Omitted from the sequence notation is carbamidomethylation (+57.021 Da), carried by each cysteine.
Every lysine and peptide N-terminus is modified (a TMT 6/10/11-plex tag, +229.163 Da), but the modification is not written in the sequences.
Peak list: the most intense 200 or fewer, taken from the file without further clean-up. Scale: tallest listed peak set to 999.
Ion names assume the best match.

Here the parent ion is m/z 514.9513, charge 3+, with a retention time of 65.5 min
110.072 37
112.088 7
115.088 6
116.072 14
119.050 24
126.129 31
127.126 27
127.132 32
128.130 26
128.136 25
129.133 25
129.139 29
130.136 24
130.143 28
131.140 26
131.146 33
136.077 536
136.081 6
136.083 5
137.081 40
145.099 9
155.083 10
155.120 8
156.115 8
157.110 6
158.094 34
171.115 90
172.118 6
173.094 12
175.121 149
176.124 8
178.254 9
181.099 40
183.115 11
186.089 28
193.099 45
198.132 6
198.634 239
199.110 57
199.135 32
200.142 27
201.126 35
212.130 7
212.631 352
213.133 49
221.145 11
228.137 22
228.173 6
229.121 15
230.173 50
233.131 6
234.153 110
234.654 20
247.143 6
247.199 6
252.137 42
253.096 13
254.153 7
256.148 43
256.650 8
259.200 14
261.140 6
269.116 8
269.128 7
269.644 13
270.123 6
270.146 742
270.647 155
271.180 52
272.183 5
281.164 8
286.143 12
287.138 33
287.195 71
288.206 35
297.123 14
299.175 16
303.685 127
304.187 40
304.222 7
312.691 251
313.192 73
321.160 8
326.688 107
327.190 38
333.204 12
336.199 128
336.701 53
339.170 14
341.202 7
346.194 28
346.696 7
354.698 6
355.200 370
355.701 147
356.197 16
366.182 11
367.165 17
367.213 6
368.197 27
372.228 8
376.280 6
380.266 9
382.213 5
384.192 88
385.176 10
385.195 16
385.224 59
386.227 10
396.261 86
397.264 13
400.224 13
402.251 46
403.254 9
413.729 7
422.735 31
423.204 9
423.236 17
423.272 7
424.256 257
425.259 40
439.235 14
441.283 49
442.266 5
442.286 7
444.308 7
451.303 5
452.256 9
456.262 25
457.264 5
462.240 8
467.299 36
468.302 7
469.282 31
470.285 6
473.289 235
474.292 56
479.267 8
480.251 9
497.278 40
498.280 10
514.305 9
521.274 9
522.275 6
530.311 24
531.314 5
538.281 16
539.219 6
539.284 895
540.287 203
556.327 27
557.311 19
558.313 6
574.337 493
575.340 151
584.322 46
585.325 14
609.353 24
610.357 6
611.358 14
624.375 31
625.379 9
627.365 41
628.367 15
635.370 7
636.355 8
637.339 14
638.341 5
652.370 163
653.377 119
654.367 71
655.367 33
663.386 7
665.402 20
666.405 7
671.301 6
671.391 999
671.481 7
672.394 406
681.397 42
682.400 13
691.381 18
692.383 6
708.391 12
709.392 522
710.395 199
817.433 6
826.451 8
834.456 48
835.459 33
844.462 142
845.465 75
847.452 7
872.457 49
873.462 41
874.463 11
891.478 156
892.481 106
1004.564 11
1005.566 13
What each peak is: 175.121 [y1], 288.206 [y2], 402.251 [y3], 473.289 [y4], 574.337 [y5], 671.391 [y6], 336.199 [y6^2+], 834.456 [y7], 891.478 [y8], 1004.564 [y9], 287.195 [b1], 424.256 [b2], 212.631 [b2^2+], 539.284 [b3], 270.146 [b3^2+], 652.370 [b4], 326.688 [b4^2+], 709.392 [b5], 355.200 [b5^2+], 872.457 [b6], 157.110 [y1-H2O], 158.094 [y1-NH3], 271.180 [y2-NH3], 385.224 [y3-NH3], 456.262 [y4-NH3], 556.327 [y5-H2O], 557.311 [y5-NH3], 654.367 [y6-NH3], 817.433 [y7-NH3], 521.274 [b3-H2O], 261.140 [b3-H2O^2+], 691.381 [b5-H2O], 346.194 [b5-H2O^2+], 259.200 [a1], 396.261 [a2], 624.375 [a4], 681.397 [a5], 844.462 [a6], 145.099 [int TA-CO], 155.083 [int TA-H2O], 171.115 [int LG], 173.094 [int TA], 181.099 [int PT-H2O], 186.089 [int AN], 199.110 [int PT], 200.142 [int NL-CO], 201.126 [int DL-CO], 228.137 [int NL], 229.121 [int DL], 253.096 [int HD], 269.128 [int TAN-H2O], 286.143 [int DLG], 287.138 [int TAN], 299.175 [int ANL], 366.182 [int HDL], 384.192 [int PTAN], 400.224 [int TANL], 423.204 [int HDLG], 497.278 [int PTANL], 110.072 [imm(H)], 112.088 [imm(R-NH3)], 136.077 [imm(Y)], 230.173 [cleaved tag], 126.129 [reporter], 127.126 [reporter], 127.132 [reporter], 128.130 [reporter], 128.136 [reporter], 129.133 [reporter], 129.139 [reporter], 130.136 [reporter], 130.143 [reporter], 131.140 [reporter], 131.146 [reporter], 137.081 [imm(Y) iso1], 172.118 [int LG iso1], 176.124 [y1 iso1], 213.133 [b2^2+ iso1], 270.647 [b3^2+ iso1], 272.183 [y2-NH3 iso1], 327.190 [b4^2+ iso1], 336.701 [y6^2+ iso1], 346.696 [b5-H2O^2+ iso1], 355.701 [b5^2+ iso1], 385.195 [int PTAN iso1], 386.227 [y3-NH3 iso1], 397.264 [a2 iso1], 403.254 [y3 iso1], 425.259 [b2 iso1], 457.264 [y4-NH3 iso1], 474.292 [y4 iso1], 498.280 [int PTANL iso1], 522.275 [b3-H2O iso1], 540.287 [b3 iso1], 558.313 [y5-NH3 iso1], 575.340 [y5 iso1], 625.379 [a4 iso1], 653.377 [b4 iso1], 655.367 [y6-NH3 iso1], 672.394 [y6 iso1], 682.400 [a5 iso1], 692.383 [b5-H2O iso1], 710.395 [b5 iso1], 835.459 [y7 iso1], 845.465 [a6 iso1], 873.462 [b6 iso1], 874.463 [b6 iso2], 892.481 [y8 iso1], 1005.566 [y9 iso1]
Top hit: GHDLGYPTANLR (prob. 99%)
Theoretical neutral mass: 1541.8153 Da | Explained intensity: 84% | Bond coverage: 11 of 11 | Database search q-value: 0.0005 | From protein: Riboflavin biosynthesis protein (Dhaf_3672, B8FR02) | Residues: 198-209 | Organism: Desulfitobacterium hafniense

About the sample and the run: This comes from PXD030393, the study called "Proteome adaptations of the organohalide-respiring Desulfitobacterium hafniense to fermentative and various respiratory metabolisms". Material from Desulfitobacterium hafniense DCB-2 was analysed. The sample: strain: DCB-2; material: cells; extract: OFF-Gel peptide fraction; fraction: 09. The digestion used trypsin. The instrument was Orbitrap Fusion Lumos, and the fragmentation method was HCD.